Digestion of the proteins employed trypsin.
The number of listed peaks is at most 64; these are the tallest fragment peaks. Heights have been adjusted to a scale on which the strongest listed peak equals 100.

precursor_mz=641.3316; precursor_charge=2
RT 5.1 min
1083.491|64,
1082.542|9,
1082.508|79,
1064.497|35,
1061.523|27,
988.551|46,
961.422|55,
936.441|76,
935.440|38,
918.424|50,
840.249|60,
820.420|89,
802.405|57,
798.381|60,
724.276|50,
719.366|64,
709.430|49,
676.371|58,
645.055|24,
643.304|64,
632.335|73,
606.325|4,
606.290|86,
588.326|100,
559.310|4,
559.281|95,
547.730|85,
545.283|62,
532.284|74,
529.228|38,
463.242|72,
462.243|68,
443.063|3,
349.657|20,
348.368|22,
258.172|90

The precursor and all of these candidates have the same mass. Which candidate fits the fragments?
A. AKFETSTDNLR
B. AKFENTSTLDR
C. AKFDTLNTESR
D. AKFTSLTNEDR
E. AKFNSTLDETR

It is C, AKFDTLNTESR. Matched b and y ions: 2 for A, 2 for B, 7 for C, 2 for D and 2 for E.

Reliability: very high
Fragment assignments: 462.243 = b4, 545.283 = b5-H2O, 606.290 = y5, 632.335 = p-H2O^2, 676.371 = b6, 719.366 = y6, 802.405 = y7-H2O, 820.420 = y7, 918.424 = y8-NH3, 935.440 = y8, 1064.497 = y9-H2O, 1082.508 = y9